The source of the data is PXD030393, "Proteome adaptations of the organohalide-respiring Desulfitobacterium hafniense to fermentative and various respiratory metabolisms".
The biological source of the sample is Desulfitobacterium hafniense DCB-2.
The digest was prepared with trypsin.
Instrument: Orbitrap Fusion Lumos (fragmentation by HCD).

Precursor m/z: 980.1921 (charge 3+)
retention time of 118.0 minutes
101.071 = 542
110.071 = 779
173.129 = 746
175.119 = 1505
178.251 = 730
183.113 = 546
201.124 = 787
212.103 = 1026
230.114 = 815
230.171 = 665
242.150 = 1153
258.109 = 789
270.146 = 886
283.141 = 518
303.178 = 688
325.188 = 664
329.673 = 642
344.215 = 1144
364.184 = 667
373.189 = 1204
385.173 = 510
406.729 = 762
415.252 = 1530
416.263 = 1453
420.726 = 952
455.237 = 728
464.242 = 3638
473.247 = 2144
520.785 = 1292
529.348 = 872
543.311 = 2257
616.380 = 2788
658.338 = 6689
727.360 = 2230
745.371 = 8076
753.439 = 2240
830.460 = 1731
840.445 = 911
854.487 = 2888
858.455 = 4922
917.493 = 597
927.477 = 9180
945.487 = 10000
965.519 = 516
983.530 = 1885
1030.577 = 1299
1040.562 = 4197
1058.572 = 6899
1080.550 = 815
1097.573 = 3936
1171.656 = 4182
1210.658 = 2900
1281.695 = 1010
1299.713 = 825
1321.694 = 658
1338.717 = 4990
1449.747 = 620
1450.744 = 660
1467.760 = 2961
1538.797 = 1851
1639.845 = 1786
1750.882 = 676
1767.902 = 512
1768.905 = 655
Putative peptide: (tmt)-NAQDSISLIQTAEGALNETHSILQR
Posterior probability: 99%
Next best: none
Modifications: a TMT 6/10/11-plex tag on the N-terminus; Precursor mass error: +6.3 ppm; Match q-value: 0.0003; Protein: Flagellin (Dhaf_4189, B8FTV4); Residues: 65-89; Taxon: Desulfitobacterium hafniense; Order not fixed by the main ion series: none
Peak assignments:
101.071 = 542 "immonium Q"
110.071 = 779 "immonium H"
173.129 = 746 "internal SI-CO"
175.119 = 1505 "y1"
178.251 = 730 "none"
183.113 = 546 "internal SI-H2O"
201.124 = 787 "internal SI"
212.103 = 1026 "internal QT-H2O"
230.114 = 815 "internal QT"
230.171 = 665 "whole tag"
242.150 = 1153 "internal IQ"
258.109 = 789 "internal AEG"
270.146 = 886 "none"
283.141 = 518 "none"
303.178 = 688 "y2"
325.188 = 664 "none"
329.673 = 642 "none"
344.215 = 1144 "b1"
364.184 = 667 "none"
373.189 = 1204 "none"
385.173 = 510 "none"
406.729 = 762 "none"
415.252 = 1530 "b2"
416.263 = 1453 "y3"
420.726 = 952 "none"
455.237 = 728 "none"
464.242 = 3638 "none"
473.247 = 2144 "none"
520.785 = 1292 "none"
529.348 = 872 "y4"
543.311 = 2257 "b3"
616.380 = 2788 "y5"
658.338 = 6689 "b4"
727.360 = 2230 "b5-H2O"
745.371 = 8076 "b5"
753.439 = 2240 "y6"
830.460 = 1731 "a6"
840.445 = 911 "b6-H2O"
854.487 = 2888 "y7"
858.455 = 4922 "b6"
917.493 = 597 "a7"
927.477 = 9180 "b7-H2O"
945.487 = 10000 "b7"
965.519 = 516 "y8-H2O"
983.530 = 1885 "y8"
1030.577 = 1299 "a8"
1040.562 = 4197 "b8-H2O"
1058.572 = 6899 "b8"
1080.550 = 815 "y9-NH3"
1097.573 = 3936 "y9"
1171.656 = 4182 "b9"
1210.658 = 2900 "y10"
1281.695 = 1010 "y11"
1299.713 = 825 "b10"
1321.694 = 658 "y12-NH3"
1338.717 = 4990 "y12"
1449.747 = 620 "y13-H2O"
1450.744 = 660 "y13-NH3"
1467.760 = 2961 "y13"
1538.797 = 1851 "y14"
1639.845 = 1786 "y15"
1750.882 = 676 "y16-NH3"
1767.902 = 512 "y16"
1768.905 = 655 "y16+i"